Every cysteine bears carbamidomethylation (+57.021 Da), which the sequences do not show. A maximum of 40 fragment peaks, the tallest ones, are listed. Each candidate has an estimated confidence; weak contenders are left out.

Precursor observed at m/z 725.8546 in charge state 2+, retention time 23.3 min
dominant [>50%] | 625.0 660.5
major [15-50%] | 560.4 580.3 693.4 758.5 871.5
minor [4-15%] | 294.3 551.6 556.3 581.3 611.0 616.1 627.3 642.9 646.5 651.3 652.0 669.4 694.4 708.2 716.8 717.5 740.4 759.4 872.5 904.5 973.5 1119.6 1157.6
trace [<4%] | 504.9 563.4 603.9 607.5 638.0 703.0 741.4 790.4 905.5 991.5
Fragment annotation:
| m/z | ion |
|---|---|
| 758.5 | y7 |
| 871.5 | y8 |
| 1157.6 | y12 |
| 294.3 | b2 |
| 580.3 | b6 |
| 693.4 | b7 |
| 790.4 | b8 |
| 904.5 | b9 |
| 991.5 | b10 |
| 1119.6 | b11 |
| 560.4 | b11++ |
| 625.0 | b12++ |
| 660.5 | b13++ |
| 740.4 | y7-H2O |
| 563.4 | b6-NH3 |
| 973.5 | b10-H2O |
| 716.8 | p-H2O++ |
| 581.3 | b6 13C |
| 694.4 | b7 13C |
| 759.4 | y7 13C |
| 872.5 | y8 13C |
| 905.5 | b9 13C |
Ranking:
1. HRGGGDLPNSQEAL - 99%
Mass error: -1.0 ppm
Organism: Homo sapiens

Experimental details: Source species: Homo sapiens. Conditions of this sample: method: Orbitrap Fusion Lumos, chymotrypsin digest, CID. The sample was digested using chymotrypsin. Fragmentation used: CID. Fragment tolerance: 0.5 m/z.